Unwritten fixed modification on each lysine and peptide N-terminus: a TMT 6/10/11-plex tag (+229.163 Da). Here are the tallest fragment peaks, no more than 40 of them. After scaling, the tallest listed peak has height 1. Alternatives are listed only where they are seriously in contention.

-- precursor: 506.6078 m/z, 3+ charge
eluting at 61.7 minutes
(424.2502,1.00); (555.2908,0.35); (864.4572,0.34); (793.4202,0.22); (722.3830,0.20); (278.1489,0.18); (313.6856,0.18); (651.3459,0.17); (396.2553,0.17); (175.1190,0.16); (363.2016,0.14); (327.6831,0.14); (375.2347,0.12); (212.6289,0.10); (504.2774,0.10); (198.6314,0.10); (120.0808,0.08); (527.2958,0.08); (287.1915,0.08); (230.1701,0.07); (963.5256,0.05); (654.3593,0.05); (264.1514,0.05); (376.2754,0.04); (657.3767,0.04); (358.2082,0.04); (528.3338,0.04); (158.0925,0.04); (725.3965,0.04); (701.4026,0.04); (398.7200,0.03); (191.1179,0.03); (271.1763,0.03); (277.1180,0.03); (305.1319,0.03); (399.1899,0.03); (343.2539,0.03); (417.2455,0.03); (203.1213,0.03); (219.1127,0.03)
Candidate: GHMVAAAFESLR [near certain]
Modifications: only the fixed ones | Calculated mass: 1516.8023 Da | Mass error: -0.5 ppm | Protein match: GH07286p (Dmel\CG13850, Q9VD14)
Annotation: 424.2502 b2+, 555.2908 b3+, 864.4572 y8+, 793.4202 y7+, 722.3830 y6+, 278.1489 b3++, 651.3459 y5+, 396.2553 a2+, 175.1190 y1+, 363.2016 b5++, 327.6831 b4++, 375.2347 y3+, 212.6289 b2++, 504.2774 y4+, 120.0808 imm F, 527.2958 a3+, 287.1915 b1+, 230.1701 whole tag, 963.5256 y9+, 654.3593 b4+, 358.2082 y3-NH3+, 158.0925 y1-NH3+, 725.3965 b5+, 398.7200 b6++, 191.1179 internal AF-CO, 271.1763 y2-NH3+, 277.1180 internal FE, 219.1127 internal AF

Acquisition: The analysed material came from Drosophila melanogaster. The sample: run type: fraction series; strain: w1118; material: thorax (skeletal muscle), male; mixed conditions: age 1 week and 8 weeks; fraction: 9. Cleavage enzyme: trypsin. Tandem mass spectra were obtained on Orbitrap Fusion by means of HCD fragmentation.